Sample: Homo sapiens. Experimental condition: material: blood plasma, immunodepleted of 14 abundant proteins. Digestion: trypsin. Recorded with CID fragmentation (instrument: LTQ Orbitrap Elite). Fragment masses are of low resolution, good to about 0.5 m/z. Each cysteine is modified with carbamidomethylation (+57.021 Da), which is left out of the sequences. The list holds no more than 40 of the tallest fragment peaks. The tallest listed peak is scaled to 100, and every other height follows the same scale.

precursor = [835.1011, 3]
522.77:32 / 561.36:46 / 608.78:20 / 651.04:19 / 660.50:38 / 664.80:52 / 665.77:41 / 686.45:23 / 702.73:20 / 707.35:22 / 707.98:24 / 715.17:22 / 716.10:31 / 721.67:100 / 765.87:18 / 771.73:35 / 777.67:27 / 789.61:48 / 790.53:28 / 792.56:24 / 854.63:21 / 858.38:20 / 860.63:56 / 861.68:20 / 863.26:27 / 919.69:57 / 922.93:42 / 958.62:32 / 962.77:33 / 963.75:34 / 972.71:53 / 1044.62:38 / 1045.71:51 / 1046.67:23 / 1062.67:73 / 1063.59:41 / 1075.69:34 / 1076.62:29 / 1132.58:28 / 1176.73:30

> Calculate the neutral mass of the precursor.
The m/z less the proton mass (1.00728), all multiplied by 3, is 2502.281 Da.

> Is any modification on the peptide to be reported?
Yes, this peptide has oxidation on W15.

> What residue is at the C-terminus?
Arginine (R).

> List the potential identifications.
GPEEEHLGILGPVIW[Oxidation]AEVGDTIR, highly likely

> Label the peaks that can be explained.
561.36 = y5 | 660.50 = y6 | 664.80 = b13++ | 686.45 = y12++ | 715.17 = y13++ | 721.67 = b14++ | 771.73 = y14++ | 789.61 = y7 | 790.53 = y7 isotope | 792.56 = b7 | 858.38 = b16++ | 860.63 = y8 | 861.68 = y8 isotope | 922.93 = b17++ | 962.77 = b9 | 1062.67 = y9 | 1063.59 = y9 isotope | 1075.69 = b10 | 1076.62 = b10 isotope | 1132.58 = b11

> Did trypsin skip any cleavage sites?
Zero missed sites.

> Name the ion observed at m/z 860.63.
m/z 860.63 = y8; the last 8 residues (AEVGDTIR), charge 1+.

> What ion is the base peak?
The signal at m/z 721.67 corresponds to b14++, namely the first 14 residues (GPEEEHLGILGPVI), charge 2+.